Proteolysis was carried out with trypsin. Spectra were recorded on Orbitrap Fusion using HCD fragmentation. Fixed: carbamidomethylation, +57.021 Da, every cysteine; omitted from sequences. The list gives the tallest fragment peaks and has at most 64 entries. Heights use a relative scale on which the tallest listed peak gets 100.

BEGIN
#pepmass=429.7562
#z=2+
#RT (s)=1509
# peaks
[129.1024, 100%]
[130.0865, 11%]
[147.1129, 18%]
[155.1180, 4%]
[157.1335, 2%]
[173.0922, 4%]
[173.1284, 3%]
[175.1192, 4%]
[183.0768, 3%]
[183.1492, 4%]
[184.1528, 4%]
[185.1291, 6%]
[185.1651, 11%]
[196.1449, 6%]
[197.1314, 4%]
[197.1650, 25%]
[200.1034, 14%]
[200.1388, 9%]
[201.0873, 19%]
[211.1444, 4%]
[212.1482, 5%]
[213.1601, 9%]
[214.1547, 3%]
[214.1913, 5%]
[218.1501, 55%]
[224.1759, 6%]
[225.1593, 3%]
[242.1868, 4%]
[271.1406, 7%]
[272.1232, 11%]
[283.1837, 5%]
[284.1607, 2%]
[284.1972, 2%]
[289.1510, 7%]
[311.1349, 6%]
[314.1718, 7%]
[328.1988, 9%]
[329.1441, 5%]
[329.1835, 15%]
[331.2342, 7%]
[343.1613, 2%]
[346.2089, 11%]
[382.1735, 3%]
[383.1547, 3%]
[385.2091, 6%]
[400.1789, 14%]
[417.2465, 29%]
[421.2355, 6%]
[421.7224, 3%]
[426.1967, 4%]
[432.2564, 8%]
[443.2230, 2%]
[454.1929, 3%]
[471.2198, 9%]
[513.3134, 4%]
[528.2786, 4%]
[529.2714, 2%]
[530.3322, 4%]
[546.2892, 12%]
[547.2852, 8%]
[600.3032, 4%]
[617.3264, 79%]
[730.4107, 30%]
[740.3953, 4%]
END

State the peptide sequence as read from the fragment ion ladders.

The 2+ precursor ion, m/z 429.7562, has neutral mass 857.498 Da.

Reading from the C-terminal end, the y series starts at water plus a proton (19.018):
y1 147.1129: +128.0951 = K
y2 218.1501: +71.0372 = A
y3 346.2089: +128.0588 = Q
y4 417.2465: +71.0376 = A
y5 546.2892: +129.0427 = E
y6 617.3264: +71.0372 = A
y7 730.4107: +113.0843 = L/I
Gap from the last y ion to MH+: 128.09 = K

KIAEAQAK matches; calculated mass 857.497 Da. Note that the steps do not separate L from I.

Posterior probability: 0.99
Peaks accounted for: 129.1024 y1-H2O | 617.3264 y6 | 218.1501 y2 | 730.4107 y7 | 417.2465 y4 | 201.0873 int AE | 147.1129 y1 | 329.1835 y3-NH3 | 200.1034 int AQ | 546.2892 y5 | 272.1232 int AEA | 130.0865 y1-NH3 | 346.2089 y3 | 200.1388 y2-H2O | 328.1988 y3-H2O | 314.1718 int IAE | 271.1406 int AQA | 311.1349 int EAQ-H2O | 224.1759 b2-H2O | 185.1291 int IA | 385.2091 int IAEA | 214.1913 a2 | 329.1441 int EAQ | 528.2786 y5-H2O | 173.0922 int AE-CO | 600.3032 y6-NH3 | 242.1868 b2 | 225.1593 b2-NH3 | 183.0768 int AE-H2O | 157.1335 int IA-CO